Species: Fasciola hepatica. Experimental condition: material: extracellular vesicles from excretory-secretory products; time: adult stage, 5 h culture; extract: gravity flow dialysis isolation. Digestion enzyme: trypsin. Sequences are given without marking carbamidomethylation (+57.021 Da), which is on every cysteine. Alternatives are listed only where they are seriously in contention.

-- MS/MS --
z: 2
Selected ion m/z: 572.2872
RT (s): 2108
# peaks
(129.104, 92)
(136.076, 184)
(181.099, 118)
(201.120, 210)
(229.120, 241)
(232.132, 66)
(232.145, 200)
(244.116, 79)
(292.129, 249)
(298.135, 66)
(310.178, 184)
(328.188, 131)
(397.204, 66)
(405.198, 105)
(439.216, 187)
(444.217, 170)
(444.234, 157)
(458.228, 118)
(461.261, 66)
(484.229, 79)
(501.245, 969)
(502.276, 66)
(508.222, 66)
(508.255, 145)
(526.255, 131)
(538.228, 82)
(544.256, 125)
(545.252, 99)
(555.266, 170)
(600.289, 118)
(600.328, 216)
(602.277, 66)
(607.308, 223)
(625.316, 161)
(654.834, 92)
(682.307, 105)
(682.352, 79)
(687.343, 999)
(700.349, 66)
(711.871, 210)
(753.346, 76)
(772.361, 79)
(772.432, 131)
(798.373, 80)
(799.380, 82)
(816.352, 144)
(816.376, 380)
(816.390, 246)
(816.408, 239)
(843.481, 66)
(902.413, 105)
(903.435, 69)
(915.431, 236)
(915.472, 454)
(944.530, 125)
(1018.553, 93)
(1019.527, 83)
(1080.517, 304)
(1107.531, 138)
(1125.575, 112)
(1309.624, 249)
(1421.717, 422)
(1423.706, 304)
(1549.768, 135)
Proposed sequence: EVVESVGPDGR
Certainty: very strong, 99%
Modifications: none; Formula: C47H78N14O19; Monoisotopic mass: 1142.5568 Da; Share of listed intensity explained: 39%; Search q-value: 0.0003; Taxon: Fasciola hepatica; Measured neutral mass: 1142.560 Da
Peak assignments: 201.120 a2+; 229.120 b2+; 232.145 y2+; 310.178 b3-H2O+; 328.188 b3+; 439.216 b4-H2O+; 444.217 y4+; 458.228 y9++; 501.245 y5+; 526.255 b5-H2O+; 544.256 b5+; 625.316 b6-H2O+; 682.352 b7-H2O+; 687.343 y7+; 700.349 b7+; 798.373 y8-H2O+; 799.380 y8-H2O+ 13C; 816.390 y8+